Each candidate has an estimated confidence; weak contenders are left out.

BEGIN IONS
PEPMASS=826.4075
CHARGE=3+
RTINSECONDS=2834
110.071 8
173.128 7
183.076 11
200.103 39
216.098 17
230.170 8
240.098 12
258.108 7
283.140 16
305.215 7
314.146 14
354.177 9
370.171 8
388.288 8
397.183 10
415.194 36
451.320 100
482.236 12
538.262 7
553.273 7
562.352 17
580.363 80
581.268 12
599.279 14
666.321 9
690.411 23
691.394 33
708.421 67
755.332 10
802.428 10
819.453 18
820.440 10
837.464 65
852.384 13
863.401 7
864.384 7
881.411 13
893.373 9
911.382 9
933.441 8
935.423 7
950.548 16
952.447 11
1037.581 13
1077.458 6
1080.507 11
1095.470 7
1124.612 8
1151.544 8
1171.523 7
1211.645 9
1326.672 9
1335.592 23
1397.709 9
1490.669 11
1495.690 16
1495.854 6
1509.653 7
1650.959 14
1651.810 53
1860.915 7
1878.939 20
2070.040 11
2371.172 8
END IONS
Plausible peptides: {"AQNTPSPGQAQADSSSLEQEK[TMTpro]": "99%"}
Mods: a TMTpro tag on K21
Calculated monoisotopic mass: 2476.2002 Da
Cleavages seen: 16 of 20
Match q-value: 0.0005
Order not fixed by the main ion series: A1-Q2, P5-S6, P7-Q9
Fragment assignments: 183.076 b2-NH3, 200.103 b2, 216.098 int(NT), 240.098 int(EQ-H2O), 258.108 int(EQ), 283.140 int(PGQ), 305.215 whole tag, 314.146 b3, 354.177 int(PGQA), 370.171 int(SPGQ), 397.183 b4-H2O, 415.194 b4, 451.320 y1, 482.236 int(PGQAQ), 538.262 int(PSPGQA), 553.273 int(PGQAQA), 562.352 y2-H2O, 580.363 y2, 581.268 b6-H2O, 599.279 b6, 690.411 y3-H2O, 691.394 y3-NH3, 708.421 y3, 819.453 y4-H2O, 820.440 y4-NH3, 837.464 y4, 863.401 b9-H2O, 864.384 b9-NH3, 881.411 b9, 935.423 b10-NH3, 950.548 y5, 952.447 b10, 1037.581 y6, 1080.507 b11, 1124.612 y7, 1151.544 b12, 1211.645 y8, 1326.672 y9, 1335.592 b14-H2O, 1397.709 y10, 1509.653 b16-H2O, 1860.915 y15-H2O, 1878.939 y15

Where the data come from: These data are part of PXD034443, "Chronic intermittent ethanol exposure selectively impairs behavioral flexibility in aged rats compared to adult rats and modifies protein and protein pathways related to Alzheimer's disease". This one is from Rattus norvegicus. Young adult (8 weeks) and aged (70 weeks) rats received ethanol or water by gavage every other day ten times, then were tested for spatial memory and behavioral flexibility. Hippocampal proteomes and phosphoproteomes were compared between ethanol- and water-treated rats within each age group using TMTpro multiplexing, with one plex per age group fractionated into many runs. Sample conditions: material: hippocampus; time: young adult (8 weeks old at start); tmt mix: ethanol gavage and water gavage rats; fraction: 1. Cleaved with trypsin. Source instrument: Q Exactive HF.